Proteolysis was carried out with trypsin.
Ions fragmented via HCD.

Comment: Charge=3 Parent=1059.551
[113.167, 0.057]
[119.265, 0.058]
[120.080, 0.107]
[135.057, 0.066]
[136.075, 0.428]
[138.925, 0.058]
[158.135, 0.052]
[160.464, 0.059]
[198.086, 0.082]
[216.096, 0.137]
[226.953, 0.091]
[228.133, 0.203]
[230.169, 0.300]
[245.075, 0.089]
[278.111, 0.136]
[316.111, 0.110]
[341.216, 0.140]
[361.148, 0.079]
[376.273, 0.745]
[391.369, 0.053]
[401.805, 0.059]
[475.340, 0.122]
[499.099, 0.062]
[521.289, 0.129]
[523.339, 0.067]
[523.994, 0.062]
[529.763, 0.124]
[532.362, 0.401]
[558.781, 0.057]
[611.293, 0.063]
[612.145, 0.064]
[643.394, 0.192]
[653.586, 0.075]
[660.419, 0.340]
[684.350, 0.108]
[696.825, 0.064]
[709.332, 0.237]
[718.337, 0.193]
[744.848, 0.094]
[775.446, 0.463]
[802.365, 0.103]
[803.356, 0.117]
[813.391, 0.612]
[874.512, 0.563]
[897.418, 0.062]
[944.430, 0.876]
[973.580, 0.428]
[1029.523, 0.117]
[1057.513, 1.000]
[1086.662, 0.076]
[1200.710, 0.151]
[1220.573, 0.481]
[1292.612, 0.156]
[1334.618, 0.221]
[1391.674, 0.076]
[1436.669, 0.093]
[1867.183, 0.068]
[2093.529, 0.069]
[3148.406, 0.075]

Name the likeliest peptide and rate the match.
  [TMT6plex]-QYYEMLYNTADELLNLVVDQGVK[TMT6plex], confident, 99%

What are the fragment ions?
{"y1": 376.273, "y2": 475.340, "y3": 532.362, "y4": 660.419, "y5": 775.446, "y6": 874.512, "y7": 973.580, "y8": 1086.662, "y9": 1200.710, "b2": 521.289, "b3": 684.350, "b4": 813.391, "b5": 944.430, "b6": 1057.513, "b7": 1220.573, "b8": 1334.618, "y4-NH3": 643.394, "a6": 1029.523, "NT-H2O internal": 198.086, "NT internal": 216.096, "LN internal": 228.133, "DE internal": 245.075, "YN internal": 278.111, "ADE internal": 316.111, "LLN internal": 341.216, "imm(Y)": 136.075, "tag ion": 230.169}

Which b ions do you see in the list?
b2, b3, b4, b5, b6, b7 and b8.